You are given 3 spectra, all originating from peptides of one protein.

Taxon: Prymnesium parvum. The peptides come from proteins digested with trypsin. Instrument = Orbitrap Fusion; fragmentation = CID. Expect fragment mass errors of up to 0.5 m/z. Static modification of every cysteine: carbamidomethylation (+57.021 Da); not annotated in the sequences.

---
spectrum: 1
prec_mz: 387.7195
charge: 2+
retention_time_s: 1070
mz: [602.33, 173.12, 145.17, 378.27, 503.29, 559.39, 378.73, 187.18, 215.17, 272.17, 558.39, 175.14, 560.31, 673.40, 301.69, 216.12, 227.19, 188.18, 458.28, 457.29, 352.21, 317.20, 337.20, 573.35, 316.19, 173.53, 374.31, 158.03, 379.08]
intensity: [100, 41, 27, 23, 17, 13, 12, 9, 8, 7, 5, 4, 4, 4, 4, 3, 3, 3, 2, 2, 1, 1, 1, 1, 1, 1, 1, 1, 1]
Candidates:
1. TAVENIK - good, 95%
Assignments:
503.29,y4
602.33,y5
301.69,y5^2
673.40,y6
173.12,b2
272.17,b3
145.17,a2
378.73,p-H2O^2

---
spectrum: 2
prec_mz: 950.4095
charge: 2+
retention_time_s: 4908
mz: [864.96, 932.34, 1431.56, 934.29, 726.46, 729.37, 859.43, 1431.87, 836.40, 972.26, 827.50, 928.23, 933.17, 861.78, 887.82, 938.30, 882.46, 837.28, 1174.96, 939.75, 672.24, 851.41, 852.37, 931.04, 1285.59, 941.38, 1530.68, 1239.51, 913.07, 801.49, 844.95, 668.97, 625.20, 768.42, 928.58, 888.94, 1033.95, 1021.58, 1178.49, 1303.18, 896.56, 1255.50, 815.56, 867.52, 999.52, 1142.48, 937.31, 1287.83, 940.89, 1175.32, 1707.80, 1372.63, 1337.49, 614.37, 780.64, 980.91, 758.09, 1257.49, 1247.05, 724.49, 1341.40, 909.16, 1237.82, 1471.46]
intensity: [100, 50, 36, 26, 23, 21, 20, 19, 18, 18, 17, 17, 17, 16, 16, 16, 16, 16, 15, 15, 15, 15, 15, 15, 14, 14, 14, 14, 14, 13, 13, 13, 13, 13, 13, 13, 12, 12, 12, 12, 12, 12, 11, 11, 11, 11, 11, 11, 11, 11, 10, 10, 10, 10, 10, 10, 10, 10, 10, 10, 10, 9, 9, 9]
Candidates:
1. GNPTVECDVTTTDGMFR - firm, 99%
Assignments:
625.20,y5
726.46,y6
827.50,y7
928.58,y8
1142.48,y10
1431.56,y12
1530.68,y13
864.96,y15^2
1285.59,y11-NH3
1372.63,b13-H2O
1707.80,b16-H2O
941.38,p-H2O^2

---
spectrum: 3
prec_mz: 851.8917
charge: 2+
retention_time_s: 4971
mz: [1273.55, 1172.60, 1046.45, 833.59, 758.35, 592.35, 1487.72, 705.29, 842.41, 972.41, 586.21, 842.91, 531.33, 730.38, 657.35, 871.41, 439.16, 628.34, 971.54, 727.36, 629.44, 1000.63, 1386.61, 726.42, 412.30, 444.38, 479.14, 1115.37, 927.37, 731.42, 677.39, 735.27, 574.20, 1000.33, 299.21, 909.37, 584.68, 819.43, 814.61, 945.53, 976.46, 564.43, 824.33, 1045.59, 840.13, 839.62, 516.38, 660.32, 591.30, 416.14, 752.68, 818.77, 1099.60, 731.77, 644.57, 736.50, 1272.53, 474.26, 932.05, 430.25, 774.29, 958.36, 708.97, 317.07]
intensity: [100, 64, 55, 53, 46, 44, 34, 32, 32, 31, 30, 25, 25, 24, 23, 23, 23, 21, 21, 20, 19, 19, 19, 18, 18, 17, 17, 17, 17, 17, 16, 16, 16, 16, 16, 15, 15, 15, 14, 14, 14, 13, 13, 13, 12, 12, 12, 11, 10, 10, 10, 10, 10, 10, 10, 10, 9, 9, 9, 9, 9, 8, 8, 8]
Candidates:
1. SQTITGDELTAM(+15.99)YEK - firm, 99%
Assignments:
439.16,y3
586.21,y4
657.35,y5
758.35,y6
871.41,y7
1000.33,y8
1115.37,y9
1172.60,y10
1273.55,y11
1386.61,y12
1487.72,y13
317.07,b3
430.25,b4
531.33,b5
945.53,b9
1046.45,b10
299.21,b3-H2O
412.30,b4-H2O
927.37,b9-H2O
1099.60,b11-H2O
842.41,p-H2O^2

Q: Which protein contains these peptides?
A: phosphopyruvate hydratase (AB1Y20_011702, A0AB34IJ96).

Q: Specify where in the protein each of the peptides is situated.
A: GNPTVECDVTTTDGMFR (16-32), TAVENIK (64-70), SQTITGDELTAMYEK (278-292).

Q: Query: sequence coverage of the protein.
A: 9% of the sequence (39 out of 449 residues).